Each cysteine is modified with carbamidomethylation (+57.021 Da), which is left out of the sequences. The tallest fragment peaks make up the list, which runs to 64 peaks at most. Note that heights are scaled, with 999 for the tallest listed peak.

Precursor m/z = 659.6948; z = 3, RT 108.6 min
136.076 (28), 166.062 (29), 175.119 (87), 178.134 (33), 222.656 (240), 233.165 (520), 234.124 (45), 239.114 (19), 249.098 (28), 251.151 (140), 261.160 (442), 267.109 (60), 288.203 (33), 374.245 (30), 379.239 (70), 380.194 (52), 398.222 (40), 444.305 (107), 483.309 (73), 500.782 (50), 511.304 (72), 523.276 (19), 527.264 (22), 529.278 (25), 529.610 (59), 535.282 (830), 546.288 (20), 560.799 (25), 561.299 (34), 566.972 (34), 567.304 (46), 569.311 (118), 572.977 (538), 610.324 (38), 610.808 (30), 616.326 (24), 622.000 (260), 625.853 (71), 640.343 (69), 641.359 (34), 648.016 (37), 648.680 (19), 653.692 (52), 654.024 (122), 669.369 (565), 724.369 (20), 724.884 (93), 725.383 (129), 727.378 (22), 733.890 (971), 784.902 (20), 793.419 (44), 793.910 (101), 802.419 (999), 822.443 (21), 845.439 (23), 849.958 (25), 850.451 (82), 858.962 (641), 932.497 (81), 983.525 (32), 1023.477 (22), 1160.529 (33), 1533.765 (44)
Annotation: 175.12 is y1+ +R, 288.20 is y2+ +L, 444.31 is y3+ +R, 222.66 is y3++, 379.24 is y6++ +VVD, 500.78 is y8++ +NE, 569.31 is y9++ +H, 625.85 is y10++ +I, 669.37 is y11++ +S, 733.89 is y12++ +E, 802.42 is y13++ +H, 535.28 is y13+++, 858.96 is y14++ +L, 572.98 is y14+++, 932.50 is y15++ +F, 622.00 is y15+++, 261.16 is b2+ +LF, 374.25 is b3+ +L, 511.30 is b4+ +H, 640.34 is b5+ +E, 727.38 is b6+ +S, 546.29 is b9++ +IHN, 610.81 is b10++ +E, 1533.77 is b13+ +VVD, 845.44 is b14++ +R, 983.53 is y8-NH3+, 560.80 is y9-NH3++, 724.88 is y12-H2O++, 725.38 is y12-NH3++, 793.42 is y13-H2O++, 793.91 is y13-NH3++, 849.96 is y14-H2O++, 850.45 is y14-NH3++, 233.17 is a2+, 483.31 is a4+, 653.69 is precursor-H2O+++, 654.02 is precursor-NH3+++, 239.11 is internal-HE-CO, 249.10 is internal-HE-H2O, 251.15 is internal-LH, 267.11 is internal-HE, 380.19 is internal-LHE, 398.22 is internal-FLH, 527.26 is internal-FLHE, 561.30 is y9-NH3++ M+1
Possible identities:
* LFLHESIHNEVVDRLR (prob. 99%)
Monoisotopic mass: 1976.0592 Da
Error: +1.7 ppm
Intensity explained: 93%
Cleavages seen: 13 of 15
Protein match: Alpha-aminoadipic semialdehyde dehydrogenase (Aldh7a1, Q9DBF1)
Location: 336-351
Species: Mus musculus
Residues the ladder does not order: V11-D13

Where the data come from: Sample: Mus musculus. Sample conditions: material: primary hepatocytes; genotype: liver-specific Cluh knockout. The peptides come from proteins digested with trypsin. Acquired on Q Exactive with HCD.